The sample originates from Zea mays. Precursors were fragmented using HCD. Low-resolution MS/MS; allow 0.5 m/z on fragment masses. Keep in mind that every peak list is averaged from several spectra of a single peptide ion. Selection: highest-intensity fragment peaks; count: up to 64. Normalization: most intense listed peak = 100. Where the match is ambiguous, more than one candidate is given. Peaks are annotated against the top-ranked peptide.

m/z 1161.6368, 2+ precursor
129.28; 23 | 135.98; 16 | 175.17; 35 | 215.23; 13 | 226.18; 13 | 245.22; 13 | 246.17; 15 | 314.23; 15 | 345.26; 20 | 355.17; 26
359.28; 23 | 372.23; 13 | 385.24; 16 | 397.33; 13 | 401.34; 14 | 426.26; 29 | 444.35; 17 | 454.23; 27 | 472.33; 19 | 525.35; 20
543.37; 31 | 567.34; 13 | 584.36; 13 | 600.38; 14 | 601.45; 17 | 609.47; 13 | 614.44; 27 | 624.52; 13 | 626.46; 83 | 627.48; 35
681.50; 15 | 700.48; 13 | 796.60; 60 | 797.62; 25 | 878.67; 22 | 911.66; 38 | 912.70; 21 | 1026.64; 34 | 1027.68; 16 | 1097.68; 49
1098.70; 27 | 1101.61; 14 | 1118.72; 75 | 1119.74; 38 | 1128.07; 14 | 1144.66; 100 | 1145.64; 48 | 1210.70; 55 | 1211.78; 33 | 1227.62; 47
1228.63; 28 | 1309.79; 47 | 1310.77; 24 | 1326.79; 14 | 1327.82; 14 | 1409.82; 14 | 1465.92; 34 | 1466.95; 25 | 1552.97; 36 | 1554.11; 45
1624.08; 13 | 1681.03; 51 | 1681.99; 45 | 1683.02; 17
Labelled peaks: 175.17: y1 +R; 246.17: y2 +A; 345.26: y3 +V; 626.46: y6 +PAI; 796.60: y8 +GI; 911.66: y9 +D; 1026.64: y10 +D; 1097.68: y11 +A; 1210.70: y12 +L; 1309.79: y13 +V; 1465.92: y15 +GV; 1552.97: y16 +S; 1624.08: y17 +A; 1681.03: y18 +G; 215.23: b2 +VD; 314.23: b3 +V; 385.24: b4 +A; 472.33: b5 +S; 543.37: b6 +A; 609.47: y6-NH3; 454.23: b5-H2O; 525.35: b6-H2O; 624.52: b7-H2O; 681.50: b8-H2O; 444.35: a5; 614.44: a7; 627.48: y6 M+1; 797.62: y8 M+1; 912.70: y9 M+1; 1027.68: y10 M+1; 1098.70: y11 M+1; 1211.78: y12 M+1; 1310.77: y13 M+1; 1466.95: y15 M+1; 1681.99: y18 M+1
Likeliest peptide: VDVASAVGASGVVLADDGIPAIVAR, probability 0.99
Mods: none
Monoisotopic mass: 2321.2591 Da
Intensity explained: 59%